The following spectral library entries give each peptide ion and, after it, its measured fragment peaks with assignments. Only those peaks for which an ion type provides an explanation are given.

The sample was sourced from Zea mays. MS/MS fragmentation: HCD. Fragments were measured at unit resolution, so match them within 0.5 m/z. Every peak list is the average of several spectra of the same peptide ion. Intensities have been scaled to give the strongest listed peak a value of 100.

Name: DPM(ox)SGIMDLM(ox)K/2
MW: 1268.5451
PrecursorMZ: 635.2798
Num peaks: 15
147.1 80 y1
185.2 100 a2
213.1 36 b2
294.2 56 y2
342.2 32 b3-H2O
407.2 53 y3
447.2 30 b4
486.2 49 b5-H2O
522.3 46 y4
577.9 81 y10²⁺
617.5 58 b6
653.4 91 y5
766.5 33 y6
823.5 68 y7
910.5 96 y8
Est. probability: 0.99

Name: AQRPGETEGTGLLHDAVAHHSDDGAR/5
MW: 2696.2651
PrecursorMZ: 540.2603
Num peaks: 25
175.2 24 y1
183.2 25 b2-NH3
303.3 71 y3
356.3 31 b3
379.4 72 y7²⁺
418.3 45 y4
447.8 25 y8²⁺
463.5 45 y13³⁺
533.4 28 y5
557.8 24 y16³⁺
568.5 35 y11²⁺
610.6 45 y18³⁺
620.4 100 y6
621.3 36 y6 M+1
639.5 62 b6
640.5 24 b6 M+1
653.4 24 y19³⁺
694.6 89 y13²⁺
740.5 32 b7
751.2 41 y14²⁺
757.5 66 y7
758.4 21 y7 M+1
836.2 27 y16²⁺
894.5 24 y8
965.5 20 y9
Est. probability: 0.99

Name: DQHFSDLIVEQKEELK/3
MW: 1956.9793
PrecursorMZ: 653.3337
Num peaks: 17
120.2 67 imm(F)
147.1 64 y1
244.2 34 b2
260.2 45 y2
381.1 43 b3
646.3 40 y5
730.2 81 b6
731.2 35 b6 M+1
789.6 35 y13²⁺
843.3 100 b7
844.3 49 b7 M+1
858.0 52 y14²⁺
903.4 75 y7
904.4 32 y7 M+1
956.4 58 b8
1002.5 70 y8
1003.4 45 y8 M+1
Est. probability: 0.99